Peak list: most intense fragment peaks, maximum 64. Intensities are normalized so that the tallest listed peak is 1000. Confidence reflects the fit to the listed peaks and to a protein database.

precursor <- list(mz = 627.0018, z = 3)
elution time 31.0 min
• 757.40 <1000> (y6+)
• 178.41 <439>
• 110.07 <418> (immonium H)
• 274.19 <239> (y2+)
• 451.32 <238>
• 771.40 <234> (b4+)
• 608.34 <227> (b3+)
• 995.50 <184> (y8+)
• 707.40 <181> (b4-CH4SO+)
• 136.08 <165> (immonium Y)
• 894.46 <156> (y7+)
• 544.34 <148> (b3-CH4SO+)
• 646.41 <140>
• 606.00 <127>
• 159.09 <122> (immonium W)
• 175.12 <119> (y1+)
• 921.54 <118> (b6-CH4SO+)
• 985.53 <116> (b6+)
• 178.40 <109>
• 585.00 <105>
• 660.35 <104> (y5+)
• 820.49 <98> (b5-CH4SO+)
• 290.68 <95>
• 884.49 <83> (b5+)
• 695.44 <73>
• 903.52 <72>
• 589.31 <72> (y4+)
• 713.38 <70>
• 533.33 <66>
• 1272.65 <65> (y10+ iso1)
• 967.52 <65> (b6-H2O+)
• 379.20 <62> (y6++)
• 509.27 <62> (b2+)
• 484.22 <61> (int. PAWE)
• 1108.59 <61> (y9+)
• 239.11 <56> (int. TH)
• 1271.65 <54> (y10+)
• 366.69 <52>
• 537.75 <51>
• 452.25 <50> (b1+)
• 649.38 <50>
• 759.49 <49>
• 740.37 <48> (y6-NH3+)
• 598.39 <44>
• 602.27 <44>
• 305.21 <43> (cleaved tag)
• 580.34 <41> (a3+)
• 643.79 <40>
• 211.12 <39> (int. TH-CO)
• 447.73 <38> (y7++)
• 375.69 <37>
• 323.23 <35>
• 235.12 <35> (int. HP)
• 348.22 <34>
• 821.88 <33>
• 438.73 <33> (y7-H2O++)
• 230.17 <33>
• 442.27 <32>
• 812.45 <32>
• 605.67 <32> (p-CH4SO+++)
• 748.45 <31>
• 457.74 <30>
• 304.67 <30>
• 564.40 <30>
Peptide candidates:
#1 [+304.2071]-M[+15.9949]GVYITHPAWEVR (confidence 0.99)
PTMs: a TMTpro tag on the N-terminus and oxidation on M1
Monoisotopic mass: 1877.9783 Da
Error: +2.8 ppm
Share of listed intensity explained: 68%
Backbone bonds with an ion: 11 of 12
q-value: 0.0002
Protein: Protocadherin Fat 1 (FAT1, Q14517)
Residues: 59-71
Organism: Homo sapiens
Precursor neutral mass: 1877.984 Da

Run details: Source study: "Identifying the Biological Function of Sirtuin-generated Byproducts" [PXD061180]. organism=Homo sapiens. Sample conditions: strain: HCT116; material: cell lysate; extract: soluble fraction after 48-58 °C heat gradient; multiplexed treatments: water control, O-acetyl-ADP-ribose, ADP-ribose, nicotinamide, NAD, AMP (1 mM each). Digestion protease: trypsin. Peptides were fragmented with HCD and the spectra were recorded on Orbitrap Fusion Lumos.